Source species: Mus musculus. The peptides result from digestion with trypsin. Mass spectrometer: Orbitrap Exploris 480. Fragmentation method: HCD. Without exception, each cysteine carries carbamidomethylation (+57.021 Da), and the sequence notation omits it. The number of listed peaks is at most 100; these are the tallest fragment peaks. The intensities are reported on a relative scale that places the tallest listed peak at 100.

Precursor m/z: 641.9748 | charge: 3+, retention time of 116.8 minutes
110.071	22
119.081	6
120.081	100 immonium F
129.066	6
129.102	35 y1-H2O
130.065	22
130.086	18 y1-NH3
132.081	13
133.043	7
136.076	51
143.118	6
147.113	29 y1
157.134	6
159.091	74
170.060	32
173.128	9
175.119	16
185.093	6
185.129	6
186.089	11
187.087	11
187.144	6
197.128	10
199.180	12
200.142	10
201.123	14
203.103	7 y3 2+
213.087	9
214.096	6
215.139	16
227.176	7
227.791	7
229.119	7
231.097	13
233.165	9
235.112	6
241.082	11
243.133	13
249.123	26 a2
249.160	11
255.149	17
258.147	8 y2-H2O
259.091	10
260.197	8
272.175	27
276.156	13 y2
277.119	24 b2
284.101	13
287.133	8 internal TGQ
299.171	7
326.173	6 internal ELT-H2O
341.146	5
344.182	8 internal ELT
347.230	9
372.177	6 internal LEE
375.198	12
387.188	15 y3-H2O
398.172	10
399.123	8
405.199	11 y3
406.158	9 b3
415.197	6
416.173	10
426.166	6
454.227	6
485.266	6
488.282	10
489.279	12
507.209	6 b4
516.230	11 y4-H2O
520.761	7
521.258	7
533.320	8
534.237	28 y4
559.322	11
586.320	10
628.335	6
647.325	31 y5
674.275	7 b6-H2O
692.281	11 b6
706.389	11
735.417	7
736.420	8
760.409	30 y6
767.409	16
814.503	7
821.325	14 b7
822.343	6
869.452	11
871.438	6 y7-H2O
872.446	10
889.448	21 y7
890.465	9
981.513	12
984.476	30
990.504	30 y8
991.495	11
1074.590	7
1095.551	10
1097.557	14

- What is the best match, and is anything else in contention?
  FEETGQELTELLEEEK, very high
Further peaks fit a co-eluting peptide: WLDYFALGGNK (2+), giving y4 375.198, b3 415.197, y5 488.282, y6 559.322, y7 706.389, y8 869.452, y9 984.476, y10 1097.557